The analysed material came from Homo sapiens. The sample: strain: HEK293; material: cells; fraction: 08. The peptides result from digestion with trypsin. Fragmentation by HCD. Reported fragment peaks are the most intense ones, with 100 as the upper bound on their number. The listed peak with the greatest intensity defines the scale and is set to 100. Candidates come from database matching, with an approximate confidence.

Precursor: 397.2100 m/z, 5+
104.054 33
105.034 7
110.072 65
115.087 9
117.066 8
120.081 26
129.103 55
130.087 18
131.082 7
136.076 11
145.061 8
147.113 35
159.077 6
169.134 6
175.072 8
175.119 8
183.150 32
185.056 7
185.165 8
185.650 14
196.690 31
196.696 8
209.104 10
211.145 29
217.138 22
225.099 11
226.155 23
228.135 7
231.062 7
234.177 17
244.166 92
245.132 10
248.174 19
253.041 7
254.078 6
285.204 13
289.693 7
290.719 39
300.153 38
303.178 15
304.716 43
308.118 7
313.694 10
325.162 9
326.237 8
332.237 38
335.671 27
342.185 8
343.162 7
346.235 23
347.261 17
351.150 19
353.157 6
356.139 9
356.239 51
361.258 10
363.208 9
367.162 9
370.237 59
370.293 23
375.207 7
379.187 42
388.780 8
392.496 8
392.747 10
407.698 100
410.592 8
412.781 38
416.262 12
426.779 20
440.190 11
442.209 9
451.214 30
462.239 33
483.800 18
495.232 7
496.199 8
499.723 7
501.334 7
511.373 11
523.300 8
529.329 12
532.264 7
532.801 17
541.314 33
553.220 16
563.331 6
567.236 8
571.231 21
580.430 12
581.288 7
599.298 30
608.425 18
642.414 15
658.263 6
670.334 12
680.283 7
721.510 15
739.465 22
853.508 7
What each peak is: 104.054 immonium M, 110.072 immonium H, 117.066 SG-CO internal, 129.103 y1-H2O, 130.087 y1-NH3, 131.082 SA-CO internal, 145.061 SG internal, 147.113 y1, 159.077 SA internal, 183.150 IP-CO internal, 209.104 AH internal, 211.145 IP internal, 217.138 LM-CO internal, 225.099 HS internal, 226.155 y2-H2O, 228.135 LN internal, 244.166 y2, 245.132 LM internal, 248.174 b4++, 285.204 b2, 300.153 y5++, 304.716 b5++, 335.671 y6++, 342.185 PLM internal, 343.162 LND internal, 353.157 GSAH internal, 356.139 HSM internal, 370.237 b6++, 370.293 a3, 375.207 y3, 379.187 y7++, 407.698 y8++, 426.779 b7++, 442.209 y9-H2O++, 451.214 y9++, 462.239 y4, 483.800 b8++, 499.723 y10-H2O++, 532.801 b9-NH3++, 541.314 b9++, 580.430 a5, 581.288 y5-H2O, 599.298 y5, 608.425 b5, 670.334 y6, 739.465 b6
Likeliest peptide: RKIPLMLNDSGSAHSMPK 0.90
Monoisotopic mass: 1981.0237 Da
Precursor error: -5.1 ppm
Share of listed intensity explained: 62%
Backbone bonds with an ion: 15 of 17
From protein: Heat shock factor protein 1 (HSF1, Q00613)
Location: 207-224
Residues whose order the peaks leave open: R1-K2, I3-P4